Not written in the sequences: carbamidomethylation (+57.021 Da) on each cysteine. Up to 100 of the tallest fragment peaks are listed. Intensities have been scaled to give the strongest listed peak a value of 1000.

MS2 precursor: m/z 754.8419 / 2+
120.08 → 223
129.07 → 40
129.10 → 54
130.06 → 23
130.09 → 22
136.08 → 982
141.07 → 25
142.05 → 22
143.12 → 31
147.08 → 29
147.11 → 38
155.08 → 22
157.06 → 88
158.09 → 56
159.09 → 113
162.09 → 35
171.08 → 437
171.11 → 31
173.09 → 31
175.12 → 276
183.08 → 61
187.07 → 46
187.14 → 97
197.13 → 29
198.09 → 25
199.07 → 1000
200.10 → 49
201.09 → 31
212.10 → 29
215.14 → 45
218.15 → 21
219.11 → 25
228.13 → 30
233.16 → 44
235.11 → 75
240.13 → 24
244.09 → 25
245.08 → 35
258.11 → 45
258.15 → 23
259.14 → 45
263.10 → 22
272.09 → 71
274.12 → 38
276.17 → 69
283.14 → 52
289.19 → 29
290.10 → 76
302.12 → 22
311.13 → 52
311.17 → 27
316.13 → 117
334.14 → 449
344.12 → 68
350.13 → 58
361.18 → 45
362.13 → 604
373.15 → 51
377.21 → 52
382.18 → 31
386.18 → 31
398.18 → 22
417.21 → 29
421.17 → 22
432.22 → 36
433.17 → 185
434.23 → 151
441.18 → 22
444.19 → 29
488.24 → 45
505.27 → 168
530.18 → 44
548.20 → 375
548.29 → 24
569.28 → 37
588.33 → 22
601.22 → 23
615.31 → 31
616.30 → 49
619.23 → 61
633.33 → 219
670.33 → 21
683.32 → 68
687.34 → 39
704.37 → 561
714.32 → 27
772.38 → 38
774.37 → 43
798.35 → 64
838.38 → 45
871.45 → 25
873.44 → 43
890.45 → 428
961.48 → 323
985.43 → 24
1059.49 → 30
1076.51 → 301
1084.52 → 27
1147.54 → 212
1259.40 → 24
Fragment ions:
internal AG: 129.07
imm. Y: 136.08
b1: 142.05
y1-NH3: 158.09
imm. W: 159.09
a2: 171.08
y1: 175.12
internal AD: 187.07
b2: 199.07
internal AQ: 200.10
internal YA: 235.11
internal ADA: 258.11
y2-NH3: 259.14
y2: 276.17
a3: 334.14
b3-H2O: 344.12
internal YAD: 350.13
b3: 362.13
y3: 377.21
internal WAQ: 386.18
y4-NH3: 417.21
internal YADA: 421.17
b4: 433.17
y4: 434.23
internal ADAW: 444.19
y5-NH3: 488.24
y5: 505.27
b5-H2O: 530.18
b5: 548.20
b6-H2O: 601.22
y6-H2O: 615.31
y6-NH3: 616.30
b6: 619.23
y6: 633.33
y7-NH3: 687.34
y7: 704.37
y8: 890.45
y9: 961.48
y10-NH3: 1059.49
y10: 1076.51
y11: 1147.54
Peptide call: [Delta:H(2)C(2)]-DGYADAWAQAGTTR
Conf.: very likely, 90%
Mods: an acetaldehyde adduct on the N-terminus; Mass error: +0.1 ppm; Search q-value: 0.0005; From protein: Large ribosomal subunit protein uL6 (rplF, B4F1J9); Position in protein: 56-69; Protein's organism: Proteus mirabilis; Observed mass: 1507.669 Da; Order taken from the database: none

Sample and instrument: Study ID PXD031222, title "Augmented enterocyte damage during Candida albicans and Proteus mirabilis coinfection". Organisms in this study: Candida albicans and Proteus mirabilis HI4320. Sample conditions: strain: HI4320; medium: KBM cell culture medium; treatment: none (unconditioned medium); time: 5 h. Digestion enzyme: trypsin. For these measurements the instrument was Q Exactive HF.